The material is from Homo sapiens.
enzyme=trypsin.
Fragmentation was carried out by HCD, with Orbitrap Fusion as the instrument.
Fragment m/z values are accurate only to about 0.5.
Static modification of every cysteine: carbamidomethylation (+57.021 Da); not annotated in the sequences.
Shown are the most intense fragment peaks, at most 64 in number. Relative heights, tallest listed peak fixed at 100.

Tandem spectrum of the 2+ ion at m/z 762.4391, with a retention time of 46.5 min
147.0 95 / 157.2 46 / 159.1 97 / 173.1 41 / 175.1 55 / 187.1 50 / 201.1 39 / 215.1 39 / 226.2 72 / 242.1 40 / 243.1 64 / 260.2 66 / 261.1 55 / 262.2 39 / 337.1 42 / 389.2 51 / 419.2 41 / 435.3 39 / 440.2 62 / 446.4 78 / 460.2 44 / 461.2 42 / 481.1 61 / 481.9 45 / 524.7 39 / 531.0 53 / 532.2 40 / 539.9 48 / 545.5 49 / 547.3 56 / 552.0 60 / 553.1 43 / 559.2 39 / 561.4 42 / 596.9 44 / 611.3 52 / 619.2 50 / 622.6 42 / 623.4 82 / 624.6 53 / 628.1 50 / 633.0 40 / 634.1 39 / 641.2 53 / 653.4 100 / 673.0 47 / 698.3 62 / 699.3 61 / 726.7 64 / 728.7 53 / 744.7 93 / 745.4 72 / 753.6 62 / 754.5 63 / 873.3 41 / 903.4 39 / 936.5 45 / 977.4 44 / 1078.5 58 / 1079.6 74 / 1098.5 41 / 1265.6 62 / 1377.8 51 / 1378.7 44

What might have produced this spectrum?
ITGRPQPQVTWLK (0.99)

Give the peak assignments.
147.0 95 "y1" / 157.2 46 "?" / 159.1 97 "immonium W" / 173.1 41 "?" / 175.1 55 "?" / 187.1 50 "a2" / 201.1 39 "?" / 215.1 39 "b2" / 226.2 72 "?" / 242.1 40 "y2-H2O" / 243.1 64 "?" / 260.2 66 "y2" / 261.1 55 "?" / 262.2 39 "?" / 337.1 42 "?" / 389.2 51 "?" / 419.2 41 "?" / 435.3 39 "?" / 440.2 62 "?" / 446.4 78 "y3" / 460.2 44 "?" / 461.2 42 "?" / 481.1 61 "?" / 481.9 45 "?" / 524.7 39 "?" / 531.0 53 "?" / 532.2 40 "?" / 539.9 48 "?" / 545.5 49 "?" / 547.3 56 "y4" / 552.0 60 "?" / 553.1 43 "?" / 559.2 39 "?" / 561.4 42 "?" / 596.9 44 "?" / 611.3 52 "?" / 619.2 50 "?" / 622.6 42 "?" / 623.4 82 "?" / 624.6 53 "?" / 628.1 50 "?" / 633.0 40 "?" / 634.1 39 "?" / 641.2 53 "?" / 653.4 100 "b6" / 673.0 47 "?" / 698.3 62 "?" / 699.3 61 "?" / 726.7 64 "?" / 728.7 53 "?" / 744.7 93 "?" / 745.4 72 "?" / 753.6 62 "prec-H2O 2+" / 754.5 63 "?" / 873.3 41 "?" / 903.4 39 "?" / 936.5 45 "?" / 977.4 44 "b9" / 1078.5 58 "b10" / 1079.6 74 "?" / 1098.5 41 "?" / 1265.6 62 "?" / 1377.8 51 "b12" / 1378.7 44 "b12 isotope"

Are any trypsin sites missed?
Missed sites: 0.